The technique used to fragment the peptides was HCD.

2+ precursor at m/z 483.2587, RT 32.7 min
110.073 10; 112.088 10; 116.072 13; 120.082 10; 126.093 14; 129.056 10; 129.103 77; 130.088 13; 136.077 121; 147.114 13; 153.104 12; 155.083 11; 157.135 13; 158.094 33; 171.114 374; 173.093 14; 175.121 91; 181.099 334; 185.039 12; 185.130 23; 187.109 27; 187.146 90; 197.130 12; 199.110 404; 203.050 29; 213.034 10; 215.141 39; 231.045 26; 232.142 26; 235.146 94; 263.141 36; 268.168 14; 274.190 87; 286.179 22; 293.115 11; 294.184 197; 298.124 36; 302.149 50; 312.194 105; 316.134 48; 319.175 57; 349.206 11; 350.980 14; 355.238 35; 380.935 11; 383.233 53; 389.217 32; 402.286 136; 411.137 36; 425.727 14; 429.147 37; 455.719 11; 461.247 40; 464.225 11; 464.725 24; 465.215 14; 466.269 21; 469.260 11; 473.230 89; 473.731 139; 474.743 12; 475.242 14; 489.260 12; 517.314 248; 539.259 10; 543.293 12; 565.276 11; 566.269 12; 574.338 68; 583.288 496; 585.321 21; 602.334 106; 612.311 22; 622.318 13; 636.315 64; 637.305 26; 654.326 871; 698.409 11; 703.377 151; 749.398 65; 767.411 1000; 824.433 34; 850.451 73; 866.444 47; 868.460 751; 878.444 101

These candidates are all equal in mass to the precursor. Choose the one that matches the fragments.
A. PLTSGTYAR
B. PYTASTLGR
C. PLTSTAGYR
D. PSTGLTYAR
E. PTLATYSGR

Candidate E, PTLATYSGR. Matching b and y ions: 4 for A, 3 for B, 4 for C, 2 for D and 10 for E.

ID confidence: 0.99
Peaks accounted for:
  112.088 imm. R-NH3
  136.077 imm. Y
  155.083 AT-H2O internal
  157.135 LA-CO internal
  158.094 y(1)-NH3
  171.114 a(2)
  173.093 AT internal
  175.121 y(1)
  181.099 b(2)-H2O
  185.130 LA internal
  187.146 TL-CO internal
  197.130 TL-H2O internal
  199.110 b(2)
  215.141 TL internal
  232.142 y(2)
  268.168 TLA-H2O internal
  286.179 TLA internal
  294.184 b(3)-H2O
  302.149 y(3)-NH3
  312.194 b(3)
  319.175 y(3)
  355.238 a(4)
  383.233 b(4)
  425.727 y(8)-H2O++
  464.225 y(4)-H2O
  465.215 y(4)-NH3
  466.269 b(5)-H2O
  474.743 precursor-NH3++
  475.242 precursor-NH3++ 13C
  565.276 y(5)-H2O
  583.288 y(5)
  636.315 y(6)-H2O
  637.305 y(6)-NH3
  654.326 y(6)
  749.398 y(7)-H2O
  767.411 y(7)
  850.451 y(8)-H2O
  868.460 y(8)